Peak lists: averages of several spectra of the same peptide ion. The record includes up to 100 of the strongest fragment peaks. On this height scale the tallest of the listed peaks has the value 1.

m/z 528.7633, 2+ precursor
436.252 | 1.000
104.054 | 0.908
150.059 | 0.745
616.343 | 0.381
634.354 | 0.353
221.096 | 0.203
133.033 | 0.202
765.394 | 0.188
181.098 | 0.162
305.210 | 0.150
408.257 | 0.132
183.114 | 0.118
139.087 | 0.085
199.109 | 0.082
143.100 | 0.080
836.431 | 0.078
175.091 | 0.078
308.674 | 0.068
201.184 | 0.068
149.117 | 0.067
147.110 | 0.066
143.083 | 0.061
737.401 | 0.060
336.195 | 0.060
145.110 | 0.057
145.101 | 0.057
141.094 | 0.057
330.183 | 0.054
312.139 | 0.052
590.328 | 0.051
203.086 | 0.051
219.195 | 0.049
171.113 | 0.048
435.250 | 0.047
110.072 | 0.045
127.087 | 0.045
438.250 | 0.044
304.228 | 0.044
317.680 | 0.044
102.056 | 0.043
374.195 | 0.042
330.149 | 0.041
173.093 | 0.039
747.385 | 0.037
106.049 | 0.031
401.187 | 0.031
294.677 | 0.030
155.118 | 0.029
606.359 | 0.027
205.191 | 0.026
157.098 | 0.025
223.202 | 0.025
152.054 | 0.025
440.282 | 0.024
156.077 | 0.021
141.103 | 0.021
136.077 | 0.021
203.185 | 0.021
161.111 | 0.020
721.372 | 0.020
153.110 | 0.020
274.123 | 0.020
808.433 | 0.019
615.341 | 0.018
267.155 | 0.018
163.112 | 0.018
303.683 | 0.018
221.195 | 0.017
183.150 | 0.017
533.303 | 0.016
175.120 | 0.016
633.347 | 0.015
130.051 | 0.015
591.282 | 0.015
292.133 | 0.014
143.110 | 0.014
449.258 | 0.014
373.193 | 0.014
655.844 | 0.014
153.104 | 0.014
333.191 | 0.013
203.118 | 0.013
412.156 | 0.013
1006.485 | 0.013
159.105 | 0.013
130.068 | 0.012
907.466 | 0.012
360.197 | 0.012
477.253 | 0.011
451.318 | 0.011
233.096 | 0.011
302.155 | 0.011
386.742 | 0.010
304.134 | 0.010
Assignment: [+304.2054]-MPTMAAM (99%)
PTMs: an iTRAQ 8-plex tag on the N-terminus | Molecular formula: C37[13C]7H77N10[15N]O12S3 | Share of listed intensity explained: 68% | Bonds covered: 6 of 6 | Taxon: Escherichia coli | Order not fixed by the main ion series: none
Matched peaks: y(1) = 150.059, y(2) = 221.096, y(3) = 292.133, b(1) = 436.252, b(2) = 533.303, b(3) = 634.354, b(4) = 765.394, b(5) = 836.431, b(6) = 907.466, y(2)-H2O = 203.086, y(3)-H2O = 274.123, b(3)-H2O = 616.343, b(4)-H2O = 747.385, a(1) = 408.257, a(3) = 606.359, a(4) = 737.401, a(5) = 808.433, internal AA = 143.083, internal PT-CO = 171.113, internal PT-H2O = 181.098, internal PT = 199.109, internal TM = 233.096, internal TMA = 304.134, internal PTM-H2O = 312.139, internal PTM = 330.149, internal PTMA = 401.187, imm M = 104.054, intact tag = 305.210

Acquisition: Taxon: Escherichia coli. Fragmentation | HCD.